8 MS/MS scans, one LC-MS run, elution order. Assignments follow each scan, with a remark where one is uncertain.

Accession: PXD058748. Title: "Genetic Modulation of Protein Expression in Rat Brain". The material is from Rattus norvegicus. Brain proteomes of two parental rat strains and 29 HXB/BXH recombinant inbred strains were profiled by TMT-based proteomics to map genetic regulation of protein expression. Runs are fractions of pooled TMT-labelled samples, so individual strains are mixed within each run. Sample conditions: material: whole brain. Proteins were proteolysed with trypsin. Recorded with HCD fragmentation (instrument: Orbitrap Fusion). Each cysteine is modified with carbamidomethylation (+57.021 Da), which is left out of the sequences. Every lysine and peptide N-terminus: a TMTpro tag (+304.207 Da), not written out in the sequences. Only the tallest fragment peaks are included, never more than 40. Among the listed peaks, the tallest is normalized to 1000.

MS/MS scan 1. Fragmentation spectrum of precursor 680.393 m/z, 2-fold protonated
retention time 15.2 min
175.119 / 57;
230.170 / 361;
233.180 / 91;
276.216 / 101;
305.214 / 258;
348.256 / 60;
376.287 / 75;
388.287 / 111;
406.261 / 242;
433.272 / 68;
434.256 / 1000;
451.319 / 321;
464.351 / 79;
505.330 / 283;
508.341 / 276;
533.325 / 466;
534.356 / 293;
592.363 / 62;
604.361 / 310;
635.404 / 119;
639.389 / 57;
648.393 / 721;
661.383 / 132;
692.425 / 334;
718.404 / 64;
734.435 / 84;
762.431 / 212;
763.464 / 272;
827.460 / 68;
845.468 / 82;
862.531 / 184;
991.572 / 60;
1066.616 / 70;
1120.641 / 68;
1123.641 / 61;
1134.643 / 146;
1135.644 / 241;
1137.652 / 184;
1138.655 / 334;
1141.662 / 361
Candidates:
1. EVASAM(+15.99)K, possible
Annotation: 451.32 [y1], 827.46 [y5], 434.26 [b1], 533.33 [b2], 604.36 [b3], 762.43 [b5], 534.36 [y2-64], 692.43 [y4-64], 763.46 [y5-64], 862.53 [y6-64], 845.47 [b6-64], 406.26 [a1], 505.33 [a2], 734.44 [a5], 648.39 [p-64^2], 305.21 [cleaved tag]

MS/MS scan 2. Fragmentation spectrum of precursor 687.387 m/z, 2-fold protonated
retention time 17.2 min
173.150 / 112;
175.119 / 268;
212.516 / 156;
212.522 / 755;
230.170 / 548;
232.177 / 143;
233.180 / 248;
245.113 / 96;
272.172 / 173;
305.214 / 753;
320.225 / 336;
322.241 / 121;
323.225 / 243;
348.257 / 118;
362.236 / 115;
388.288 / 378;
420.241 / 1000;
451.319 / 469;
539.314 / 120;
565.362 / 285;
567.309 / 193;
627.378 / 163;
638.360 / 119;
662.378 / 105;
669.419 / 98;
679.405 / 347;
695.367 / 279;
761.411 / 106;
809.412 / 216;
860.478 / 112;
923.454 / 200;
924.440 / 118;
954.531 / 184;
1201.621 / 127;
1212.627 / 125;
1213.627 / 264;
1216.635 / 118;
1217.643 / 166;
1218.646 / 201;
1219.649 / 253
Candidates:
1. DFQGGNK, likely
Annotation: 451.32 [y1], 565.36 [y2], 679.41 [y4], 954.53 [y6], 420.24 [b1], 567.31 [b2], 695.37 [b3], 809.41 [b5], 923.45 [b6], 662.38 [y4-17], 539.31 [a2], 305.21 [cleaved tag]

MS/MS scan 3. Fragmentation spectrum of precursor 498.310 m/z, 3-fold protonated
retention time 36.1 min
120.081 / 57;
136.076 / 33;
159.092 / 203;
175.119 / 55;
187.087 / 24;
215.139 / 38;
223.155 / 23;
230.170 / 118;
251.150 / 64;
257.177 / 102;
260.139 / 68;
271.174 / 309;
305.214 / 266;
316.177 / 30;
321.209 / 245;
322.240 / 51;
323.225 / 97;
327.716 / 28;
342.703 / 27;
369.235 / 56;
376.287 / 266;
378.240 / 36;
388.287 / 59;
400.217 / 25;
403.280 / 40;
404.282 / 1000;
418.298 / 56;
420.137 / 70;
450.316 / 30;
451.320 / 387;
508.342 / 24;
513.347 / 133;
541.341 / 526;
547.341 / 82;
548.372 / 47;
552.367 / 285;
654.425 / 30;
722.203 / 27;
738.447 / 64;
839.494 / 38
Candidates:
1. VHLTWTK, probable
Modified residues: only the fixed ones
Monoisotopic mass: 1491.9059 Da
Species: Rattus norvegicus
Annotation: 451.32 [y1], 552.37 [y2], 738.45 [y3], 839.49 [y4], 404.28 [b1], 541.34 [b2], 271.17 [b2^2], 654.43 [b3], 327.72 [b3^2], 378.24 [b4^2], 369.24 [b4-18^2], 376.29 [a1], 513.35 [a2], 215.14 [int LT], 223.16 [int HL-28], 251.15 [int HL], 159.09 [immonium W], 305.21 [cleaved tag]

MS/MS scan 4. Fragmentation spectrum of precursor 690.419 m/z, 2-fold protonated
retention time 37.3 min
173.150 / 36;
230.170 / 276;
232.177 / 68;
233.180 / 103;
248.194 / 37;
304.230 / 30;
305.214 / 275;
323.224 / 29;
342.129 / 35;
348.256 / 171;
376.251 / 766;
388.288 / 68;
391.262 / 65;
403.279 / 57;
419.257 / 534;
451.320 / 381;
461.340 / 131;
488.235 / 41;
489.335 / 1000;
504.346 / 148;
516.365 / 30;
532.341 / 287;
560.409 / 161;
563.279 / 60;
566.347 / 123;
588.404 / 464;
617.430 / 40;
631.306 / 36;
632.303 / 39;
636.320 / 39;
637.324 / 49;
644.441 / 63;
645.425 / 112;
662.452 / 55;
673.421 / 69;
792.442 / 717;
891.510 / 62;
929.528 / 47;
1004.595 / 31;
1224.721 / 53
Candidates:
1. ALVPEDK, possible
Annotation: 451.32 [y1], 566.35 [y2], 792.44 [y4], 891.51 [y5], 1004.60 [y6], 376.25 [b1], 489.34 [b2], 588.40 [b3], 929.53 [b6], 348.26 [a1], 461.34 [a2], 560.41 [a3], 342.13 [int PED], 305.21 [cleaved tag]

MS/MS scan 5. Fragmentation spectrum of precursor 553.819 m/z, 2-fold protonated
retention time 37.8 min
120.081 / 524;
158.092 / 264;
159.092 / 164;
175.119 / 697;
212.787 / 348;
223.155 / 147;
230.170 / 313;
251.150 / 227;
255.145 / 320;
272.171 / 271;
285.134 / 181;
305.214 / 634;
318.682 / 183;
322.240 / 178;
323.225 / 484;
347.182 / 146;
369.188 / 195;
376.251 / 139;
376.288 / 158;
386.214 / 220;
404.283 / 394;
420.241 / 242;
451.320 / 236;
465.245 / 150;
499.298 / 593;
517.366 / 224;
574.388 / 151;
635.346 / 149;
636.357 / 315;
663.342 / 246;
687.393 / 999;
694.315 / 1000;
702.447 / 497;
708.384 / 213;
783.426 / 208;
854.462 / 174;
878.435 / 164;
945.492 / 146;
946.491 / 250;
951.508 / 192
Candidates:
1. DGWIGVR, unlikely
Annotation: 175.12 [y1], 687.39 [y6], 420.24 [b1], 663.34 [b3], 158.09 [y1-17], 635.35 [a3], 159.09 [immonium W], 305.21 [cleaved tag]
Probably mixed in: CGGDIAFHLNPR/3 at m/z 554.29, with 272.17 [y2], 386.21 [y3], 499.30 [y4], 636.36 [y5], 694.32 [b4], 783.43 [y6], 854.46 [y7], 878.44 [b6]

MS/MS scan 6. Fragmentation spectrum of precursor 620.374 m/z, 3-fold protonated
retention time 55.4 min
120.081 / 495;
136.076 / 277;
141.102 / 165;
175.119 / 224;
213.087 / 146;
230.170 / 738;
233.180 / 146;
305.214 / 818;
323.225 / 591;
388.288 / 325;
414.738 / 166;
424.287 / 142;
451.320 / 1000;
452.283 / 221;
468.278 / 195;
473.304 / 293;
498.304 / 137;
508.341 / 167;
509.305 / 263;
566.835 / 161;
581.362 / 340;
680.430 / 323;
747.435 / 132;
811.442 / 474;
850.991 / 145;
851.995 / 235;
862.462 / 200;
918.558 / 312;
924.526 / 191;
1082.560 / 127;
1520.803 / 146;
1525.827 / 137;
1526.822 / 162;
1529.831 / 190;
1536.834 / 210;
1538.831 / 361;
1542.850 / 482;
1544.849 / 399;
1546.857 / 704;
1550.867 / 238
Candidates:
1. FGYRLPAEGLK, likely
Annotation: 451.32 [y1], 918.56 [y6], 452.28 [b1], 509.31 [b2], 414.74 [b4^2], 811.44 [b4-17], 924.53 [b5-17], 424.29 [a1], 120.08 [immonium F], 136.08 [immonium Y], 305.21 [cleaved tag]

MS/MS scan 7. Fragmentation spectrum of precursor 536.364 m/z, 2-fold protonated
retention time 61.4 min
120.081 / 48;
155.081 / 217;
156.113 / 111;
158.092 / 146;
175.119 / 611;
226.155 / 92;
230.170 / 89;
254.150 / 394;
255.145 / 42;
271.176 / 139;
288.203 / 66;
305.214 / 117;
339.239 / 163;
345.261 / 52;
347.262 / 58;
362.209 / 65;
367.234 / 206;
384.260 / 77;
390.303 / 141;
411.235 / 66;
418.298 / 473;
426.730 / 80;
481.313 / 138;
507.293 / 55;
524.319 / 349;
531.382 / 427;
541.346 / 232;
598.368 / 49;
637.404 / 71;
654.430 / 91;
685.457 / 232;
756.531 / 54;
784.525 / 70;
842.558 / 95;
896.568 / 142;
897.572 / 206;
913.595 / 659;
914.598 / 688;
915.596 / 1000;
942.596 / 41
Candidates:
1. LLPGVLR, likely
Annotation: 175.12 [y1], 288.20 [y2], 541.35 [y5], 271.18 [y5^2], 654.43 [y6], 418.30 [b1], 531.38 [b2], 685.46 [b4], 784.53 [b5], 158.09 [y1-17], 524.32 [y5-17], 637.40 [y6-17], 390.30 [a1], 756.53 [a5], 254.15 [int PGV], 367.23 [int LPGV], 305.21 [cleaved tag]

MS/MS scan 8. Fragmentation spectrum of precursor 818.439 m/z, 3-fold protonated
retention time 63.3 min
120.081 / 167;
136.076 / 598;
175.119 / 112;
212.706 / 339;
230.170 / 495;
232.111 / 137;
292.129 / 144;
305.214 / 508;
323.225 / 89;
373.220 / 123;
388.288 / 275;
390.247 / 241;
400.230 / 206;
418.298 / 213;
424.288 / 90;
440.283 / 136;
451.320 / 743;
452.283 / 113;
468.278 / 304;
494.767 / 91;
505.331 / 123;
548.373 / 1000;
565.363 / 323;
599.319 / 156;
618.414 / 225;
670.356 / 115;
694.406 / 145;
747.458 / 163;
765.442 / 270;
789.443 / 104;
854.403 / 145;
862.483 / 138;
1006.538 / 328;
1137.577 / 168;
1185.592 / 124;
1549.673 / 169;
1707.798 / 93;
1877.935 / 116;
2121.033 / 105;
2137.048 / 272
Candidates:
1. YMACCLLYRGDVVPK, probable
Modified residues: only the fixed ones
Monoisotopic mass: 2452.2926 Da
Annotation: 451.32 [y1], 548.37 [y2], 468.28 [b1], 599.32 [b2], 670.36 [b3], 1707.80 [b11], 854.40 [b11^2], 440.28 [a1], 136.08 [immonium Y], 305.21 [cleaved tag]